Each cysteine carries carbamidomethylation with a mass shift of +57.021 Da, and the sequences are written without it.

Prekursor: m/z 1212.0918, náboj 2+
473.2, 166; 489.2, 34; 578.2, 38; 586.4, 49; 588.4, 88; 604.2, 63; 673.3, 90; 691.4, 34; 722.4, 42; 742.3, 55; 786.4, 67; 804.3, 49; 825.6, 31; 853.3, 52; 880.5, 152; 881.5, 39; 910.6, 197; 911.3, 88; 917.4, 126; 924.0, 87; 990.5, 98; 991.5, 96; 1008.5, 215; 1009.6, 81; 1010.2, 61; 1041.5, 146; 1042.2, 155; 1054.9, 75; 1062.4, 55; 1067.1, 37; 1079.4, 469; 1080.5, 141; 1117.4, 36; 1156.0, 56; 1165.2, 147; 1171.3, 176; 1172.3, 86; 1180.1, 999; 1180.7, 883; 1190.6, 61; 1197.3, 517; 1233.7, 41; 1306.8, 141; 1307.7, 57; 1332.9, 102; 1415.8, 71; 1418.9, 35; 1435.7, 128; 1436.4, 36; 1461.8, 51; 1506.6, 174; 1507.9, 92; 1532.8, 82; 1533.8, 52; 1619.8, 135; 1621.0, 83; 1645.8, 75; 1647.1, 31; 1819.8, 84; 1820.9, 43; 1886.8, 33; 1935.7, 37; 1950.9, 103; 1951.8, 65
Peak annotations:
  1079.4 y9
  1008.5 y8
  910.6 y16++
  1506.6 y13
  473.2 y4
  880.5 y7
  1306.8 y11
  1080.5 y9 isotope
  1619.8 y14
  1435.7 y12
  917.4 b8
  1950.9 b17
  990.5 y8-H2O
  673.3 b6-H2O
  588.4 y5
  1819.8 y16
  1621.0 y14 isotope
  1009.6 y8 isotope
  1415.8 b13
  786.4 b7-H2O
  1951.8 b17 isotope
  604.2 b5
  1190.6 y10-NH3
  1307.7 y11 isotope
  1062.4 y9-NH3
  586.4 b5-H2O
  804.3 b7
  1820.9 y16 isotope
  881.5 y7 isotope
  1117.4 b10
  489.2 b4
  691.4 b6
Interpretation: [+42.0106]-SLDMDSIIAEVKAQYEDIANR
Estimated probability: 80%
Next best: none of these [20%]

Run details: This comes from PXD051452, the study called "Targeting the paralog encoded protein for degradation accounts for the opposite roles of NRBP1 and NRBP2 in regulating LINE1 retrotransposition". Sample from Homo sapiens. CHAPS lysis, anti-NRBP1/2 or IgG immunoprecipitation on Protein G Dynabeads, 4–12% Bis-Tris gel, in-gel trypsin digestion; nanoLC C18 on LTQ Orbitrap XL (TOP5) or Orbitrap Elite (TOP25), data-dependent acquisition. Sample details: strain: MCF-7; material: cells; extract: immunoprecipitate, in-gel trypsin digest. The protein sample was treated with trypsin for digestion. Fragment tolerance: 0.5 m/z.